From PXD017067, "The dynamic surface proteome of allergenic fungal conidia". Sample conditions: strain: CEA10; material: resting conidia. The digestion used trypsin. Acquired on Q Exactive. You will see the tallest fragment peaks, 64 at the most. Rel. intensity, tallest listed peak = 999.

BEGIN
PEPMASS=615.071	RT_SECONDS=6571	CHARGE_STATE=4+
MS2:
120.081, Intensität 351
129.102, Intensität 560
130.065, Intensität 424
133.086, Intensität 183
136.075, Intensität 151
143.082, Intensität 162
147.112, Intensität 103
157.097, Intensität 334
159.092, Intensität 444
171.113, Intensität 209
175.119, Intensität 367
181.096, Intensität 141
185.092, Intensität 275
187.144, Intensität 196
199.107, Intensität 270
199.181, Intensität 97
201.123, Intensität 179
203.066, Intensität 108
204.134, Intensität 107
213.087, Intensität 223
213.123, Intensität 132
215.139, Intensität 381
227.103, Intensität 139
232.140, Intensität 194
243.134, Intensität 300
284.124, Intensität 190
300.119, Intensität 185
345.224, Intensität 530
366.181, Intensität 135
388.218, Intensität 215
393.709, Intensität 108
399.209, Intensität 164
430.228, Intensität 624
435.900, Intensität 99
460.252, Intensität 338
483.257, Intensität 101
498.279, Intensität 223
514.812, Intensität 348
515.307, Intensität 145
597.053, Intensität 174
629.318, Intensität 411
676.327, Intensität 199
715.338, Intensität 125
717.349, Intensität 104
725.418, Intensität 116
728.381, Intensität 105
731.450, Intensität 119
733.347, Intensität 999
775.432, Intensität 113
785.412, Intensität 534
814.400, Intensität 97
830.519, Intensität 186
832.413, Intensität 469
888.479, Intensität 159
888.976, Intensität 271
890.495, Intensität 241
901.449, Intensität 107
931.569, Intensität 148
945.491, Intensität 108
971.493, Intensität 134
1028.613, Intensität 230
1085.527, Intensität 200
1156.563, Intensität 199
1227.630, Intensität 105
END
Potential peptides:
1) SPDSVKWTPDGKTLIVGSEDLGR, probability 99%
Chemical formula: C107H173N29O37 | Theoretical neutral mass: 2456.2547 Da | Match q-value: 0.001
Fragment annotation:
a2	157.097
W immonium	159.092
y1	175.119
b2	185.092
y2	232.140
b3	300.119
y3	345.224
int(DSVK)	430.228
y4	460.252
y6	676.327
y7-18	715.338
y7	733.347
y8-18	814.400
y8	832.413
b8	901.449
y9	945.491